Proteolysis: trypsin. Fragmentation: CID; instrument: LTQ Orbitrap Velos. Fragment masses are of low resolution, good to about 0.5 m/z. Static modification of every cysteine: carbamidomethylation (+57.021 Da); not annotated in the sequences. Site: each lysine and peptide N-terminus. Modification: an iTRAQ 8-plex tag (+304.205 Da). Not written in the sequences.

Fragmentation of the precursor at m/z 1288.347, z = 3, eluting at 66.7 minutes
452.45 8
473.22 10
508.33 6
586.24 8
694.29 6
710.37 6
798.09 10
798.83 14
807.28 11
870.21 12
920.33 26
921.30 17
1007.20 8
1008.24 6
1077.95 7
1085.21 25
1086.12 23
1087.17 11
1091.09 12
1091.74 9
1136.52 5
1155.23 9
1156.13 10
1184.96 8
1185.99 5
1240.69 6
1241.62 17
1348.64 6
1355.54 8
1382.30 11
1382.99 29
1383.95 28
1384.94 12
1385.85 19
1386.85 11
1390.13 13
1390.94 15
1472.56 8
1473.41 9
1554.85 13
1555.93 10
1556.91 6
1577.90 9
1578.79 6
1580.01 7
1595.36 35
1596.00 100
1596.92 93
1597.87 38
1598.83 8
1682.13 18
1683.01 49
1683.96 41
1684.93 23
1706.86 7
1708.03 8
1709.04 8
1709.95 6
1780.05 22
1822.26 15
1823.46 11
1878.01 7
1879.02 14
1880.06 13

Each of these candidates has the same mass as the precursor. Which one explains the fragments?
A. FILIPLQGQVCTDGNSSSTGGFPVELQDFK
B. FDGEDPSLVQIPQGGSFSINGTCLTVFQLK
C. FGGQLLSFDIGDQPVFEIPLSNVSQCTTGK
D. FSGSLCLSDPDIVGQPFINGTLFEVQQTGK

Candidate C.

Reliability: 99%
Interpreted peaks:
| m/z | ion |
|---|---|
| 452.45 | b1 |
| 508.33 | y2 |
| 694.29 | b4 |
| 710.37 | y4 |
| 798.83 | y12++ |
| 1091.09 | y17++ |
| 1155.23 | y18++ |
| 1241.62 | y20++ or a9 |
| 1355.54 | y22++ |
| 1382.99 | b10 |
| 1383.95 | b10 isotope |
| 1385.85 | y10 |
| 1386.85 | y10 isotope |
| 1390.13 | b23++ |
| 1472.56 | y24++ |
| 1554.85 | b12 |
| 1555.93 | b12 isotope |
| 1596.00 | y12 |
| 1596.92 | y12 isotope |
| 1683.01 | b13 |
| 1683.96 | b13 isotope |
| 1780.05 | b14 |
| 1879.02 | b15 |
| 1880.06 | b15 isotope |